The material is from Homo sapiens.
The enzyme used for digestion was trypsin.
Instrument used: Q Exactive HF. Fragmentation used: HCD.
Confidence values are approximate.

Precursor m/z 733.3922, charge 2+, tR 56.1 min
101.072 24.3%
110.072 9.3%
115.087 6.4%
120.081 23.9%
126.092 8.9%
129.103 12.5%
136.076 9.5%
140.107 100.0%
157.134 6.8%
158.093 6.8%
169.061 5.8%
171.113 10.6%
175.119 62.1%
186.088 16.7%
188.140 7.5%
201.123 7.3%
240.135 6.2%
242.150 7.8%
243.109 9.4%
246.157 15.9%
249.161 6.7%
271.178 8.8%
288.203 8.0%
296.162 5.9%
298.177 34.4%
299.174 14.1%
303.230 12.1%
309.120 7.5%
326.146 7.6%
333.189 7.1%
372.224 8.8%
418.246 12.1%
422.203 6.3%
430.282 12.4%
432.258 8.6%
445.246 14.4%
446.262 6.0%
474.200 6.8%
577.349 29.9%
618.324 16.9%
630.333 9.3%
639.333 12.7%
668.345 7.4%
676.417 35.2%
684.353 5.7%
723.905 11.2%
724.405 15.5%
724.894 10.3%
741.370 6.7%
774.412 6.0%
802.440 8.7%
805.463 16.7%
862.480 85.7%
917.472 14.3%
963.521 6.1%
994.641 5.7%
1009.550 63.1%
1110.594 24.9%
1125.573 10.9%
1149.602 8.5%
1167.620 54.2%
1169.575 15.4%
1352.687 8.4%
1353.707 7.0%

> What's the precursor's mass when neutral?
The m/z less the proton mass (1.00728), all multiplied by 2, is 1464.770 Da.

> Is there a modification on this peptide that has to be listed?
Yep: propionylation on K11.

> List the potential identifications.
{"IGQGTFGEVFK(+56.03)AR": "90%"}

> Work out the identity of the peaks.
m/z 101.072: immonium Q
m/z 120.081: immonium F
m/z 158.093: y1-NH3
m/z 171.113: b2
m/z 175.119: y1
m/z 186.088: GQ internal
m/z 243.109: GQG internal
m/z 246.157: y2
m/z 271.178: a3
m/z 299.174: b3
m/z 430.282: y3
m/z 577.349: y4
m/z 639.333: y11-H2O++
m/z 668.345: y12-NH3++
m/z 676.417: y5
m/z 805.463: y6
m/z 862.480: y7
m/z 1009.550: y8
m/z 1110.594: y9
m/z 1149.602: y10-H2O
m/z 1167.620: y10
m/z 1352.687: y12

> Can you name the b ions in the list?
b2 and b3.

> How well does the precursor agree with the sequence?
-1.8 ppm, based on a calculated m/z of 733.3935.

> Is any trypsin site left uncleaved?
No site was missed.